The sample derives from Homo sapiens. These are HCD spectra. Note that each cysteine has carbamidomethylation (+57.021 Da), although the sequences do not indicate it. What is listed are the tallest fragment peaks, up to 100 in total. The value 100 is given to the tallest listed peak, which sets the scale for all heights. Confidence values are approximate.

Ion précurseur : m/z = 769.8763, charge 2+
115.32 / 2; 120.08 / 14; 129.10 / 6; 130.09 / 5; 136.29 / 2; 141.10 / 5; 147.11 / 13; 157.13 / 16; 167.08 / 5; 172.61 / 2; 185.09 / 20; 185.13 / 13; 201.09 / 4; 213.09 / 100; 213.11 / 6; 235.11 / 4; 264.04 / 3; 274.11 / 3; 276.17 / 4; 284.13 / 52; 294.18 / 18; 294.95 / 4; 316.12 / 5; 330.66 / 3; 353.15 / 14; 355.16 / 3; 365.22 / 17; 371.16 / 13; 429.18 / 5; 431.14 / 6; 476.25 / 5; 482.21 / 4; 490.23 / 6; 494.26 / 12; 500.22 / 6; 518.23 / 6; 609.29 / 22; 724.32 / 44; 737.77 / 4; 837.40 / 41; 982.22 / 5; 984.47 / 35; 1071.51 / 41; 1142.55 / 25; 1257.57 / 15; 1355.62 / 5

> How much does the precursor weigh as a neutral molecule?
1537.738 Da, which is the difference m/z − 1.00728 multiplied by 2.

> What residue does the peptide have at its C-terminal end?
Lysine, i.e. K.

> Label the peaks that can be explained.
[(147.11, "y1 +K"), (294.18, "y2 +F"), (365.22, "y3 +A"), (494.26, "y4 +E"), (609.29, "y5 +D"), (724.32, "y6 +D"), (837.40, "y7 +I"), (984.47, "y8 +F"), (1071.51, "y9 +S"), (1142.55, "y10 +A"), (1257.57, "y11 +D"), (185.13, "b2 +IA"), (129.10, "y1-H2O"), (130.09, "y1-NH3"), (276.17, "y2-H2O"), (476.25, "y4-H2O"), (157.13, "a2"), (185.09, "internal-PD-CO"), (201.09, "internal-EA"), (213.09, "internal-PD"), (235.11, "internal-SF"), (274.11, "internal-DAS"), (284.13, "internal-APD"), (316.12, "internal-DEA"), (371.16, "internal-PDAS"), (431.14, "internal-DDEA"), (518.23, "internal-PDASF"), (120.08, "immonium F")]

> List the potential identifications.
IAPDASFIDDEAFK
Posterior probability: 99%

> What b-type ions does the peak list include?
b2.

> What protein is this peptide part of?
Proline-rich protein PRCC (PRCC, Q92733), residues 382 to 395.

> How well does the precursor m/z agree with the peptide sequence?
With a calculated m/z of 769.8723, the error comes to +5.2 ppm.